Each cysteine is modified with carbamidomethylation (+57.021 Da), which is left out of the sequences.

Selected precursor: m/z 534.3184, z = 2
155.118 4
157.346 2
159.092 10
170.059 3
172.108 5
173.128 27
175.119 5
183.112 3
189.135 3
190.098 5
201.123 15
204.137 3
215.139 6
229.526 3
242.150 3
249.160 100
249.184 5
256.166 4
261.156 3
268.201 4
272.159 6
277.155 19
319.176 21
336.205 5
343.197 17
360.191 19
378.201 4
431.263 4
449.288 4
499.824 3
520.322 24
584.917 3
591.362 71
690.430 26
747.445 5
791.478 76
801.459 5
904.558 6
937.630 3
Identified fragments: y1-NH3 = 172.108 | TV-CO internal = 173.128 | TV-H2O internal = 183.112 | y1 = 189.135 | TV internal = 201.123 | LT internal = 215.139 | VAA internal = 242.150 | a2 = 249.160 | AAI internal = 256.166 | TVA internal = 272.159 | b2 = 277.155 | y2-NH3 = 319.176 | y2 = 336.205 | TVAA internal = 343.197 | b3-H2O = 360.191 | b3 = 378.201 | y3 = 449.288 | y4 = 520.322 | y5 = 591.362 | y6 = 690.430 | y7 = 791.478 | y8 = 904.558
Suggested sequence: YLTVAAIFR(+14.02), high
Mods: methylation on R9
Formula: C52H82N12O12
Calculated mass: 1066.6175 Da
Precursor mass error: +4.4 ppm
Share of listed intensity explained: 87%
Cleavages seen: 8 of 8
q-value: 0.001
Measured neutral mass: 1066.622 Da

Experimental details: Sample: Mus musculus. Proteins were cut into peptides with trypsin. Fragmentation was carried out by HCD, with Q Exactive as the instrument.